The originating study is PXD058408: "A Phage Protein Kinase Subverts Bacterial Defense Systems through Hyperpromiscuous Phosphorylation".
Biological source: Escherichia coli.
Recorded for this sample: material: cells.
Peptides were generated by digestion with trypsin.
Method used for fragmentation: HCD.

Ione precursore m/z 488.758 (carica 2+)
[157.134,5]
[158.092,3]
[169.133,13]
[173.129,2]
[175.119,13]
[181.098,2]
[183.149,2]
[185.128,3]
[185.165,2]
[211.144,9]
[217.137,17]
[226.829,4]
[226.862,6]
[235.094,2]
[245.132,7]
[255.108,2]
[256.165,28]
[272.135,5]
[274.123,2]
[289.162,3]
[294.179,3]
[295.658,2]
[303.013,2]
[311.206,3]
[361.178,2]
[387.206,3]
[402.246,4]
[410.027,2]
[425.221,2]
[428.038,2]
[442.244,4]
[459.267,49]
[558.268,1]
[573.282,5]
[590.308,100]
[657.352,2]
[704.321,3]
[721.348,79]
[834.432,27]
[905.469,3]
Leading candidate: AALMMGINR (0.99)
Elemental formula: C40H73N13O11S2
Calculated mass: 975.4994 Da
Explained intensity: 86%
Bond coverage: 8 of 8
Protein's organism: Escherichia coli
Order not shown by the fragments: none
Labelled peaks: 157.134 int(AL-CO); 158.092 y1-NH3; 175.119 y1; 185.128 int(AL); 217.137 int(LM-CO); 245.132 int(LM); 256.165 b3; 272.135 y2-NH3; 289.162 y2; 295.658 y5²⁺; 361.178 y6²⁺; 387.206 b4; 402.246 y3; 442.244 y4-NH3; 459.267 y4; 573.282 y5-NH3; 590.308 y5; 704.321 y6-NH3; 721.348 y6; 834.432 y7; 905.469 y8